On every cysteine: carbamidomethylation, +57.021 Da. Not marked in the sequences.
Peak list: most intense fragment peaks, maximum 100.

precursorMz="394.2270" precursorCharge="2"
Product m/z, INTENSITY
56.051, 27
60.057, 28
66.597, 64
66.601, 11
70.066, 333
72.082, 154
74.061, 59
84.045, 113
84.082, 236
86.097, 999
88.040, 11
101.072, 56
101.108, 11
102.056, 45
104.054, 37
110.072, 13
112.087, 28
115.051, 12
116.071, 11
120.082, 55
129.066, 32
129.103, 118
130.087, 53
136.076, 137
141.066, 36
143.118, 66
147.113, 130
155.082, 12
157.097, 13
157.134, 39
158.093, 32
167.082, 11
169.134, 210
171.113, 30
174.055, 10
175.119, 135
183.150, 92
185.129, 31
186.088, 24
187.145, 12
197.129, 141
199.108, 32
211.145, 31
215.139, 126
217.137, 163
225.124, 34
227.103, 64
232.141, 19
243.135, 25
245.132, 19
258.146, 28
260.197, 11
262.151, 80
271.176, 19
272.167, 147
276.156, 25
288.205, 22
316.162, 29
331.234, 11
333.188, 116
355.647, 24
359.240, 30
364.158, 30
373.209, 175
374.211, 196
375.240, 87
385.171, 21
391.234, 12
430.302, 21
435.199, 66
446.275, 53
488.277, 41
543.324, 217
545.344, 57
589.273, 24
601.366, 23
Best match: LMPITGR (medium); else LMPLTGR (very low)
I/L variants: identical fragment masses.
Peak assignments (top candidate): y1 = 175.119, y2 = 232.141, y3 = 333.188, y4 = 446.275, y5 = 543.324, y5++ = 272.167, b2 = 245.132, y1-NH3 = 158.093, y3-NH3 = 316.162, a2 = 217.137, int PI-CO = 183.150, int IT-CO = 187.145, int IT-H2O = 197.129, int PI = 211.145, int IT = 215.139, imm(P) = 70.066, imm(T) = 74.061, imm(L/I) = 86.097, imm(M) = 104.054, imm(R-NH3) = 112.087

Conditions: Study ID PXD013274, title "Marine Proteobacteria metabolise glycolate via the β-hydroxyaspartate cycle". The sample material stems from Paracoccus denitrificans PD1222. The sample: strain: PD1222; material: cells; time: mid-exponential phase; extract: SDS lysate, tryptic peptides (SP3). Proteolysis was carried out with trypsin. Measured on Q Exactive.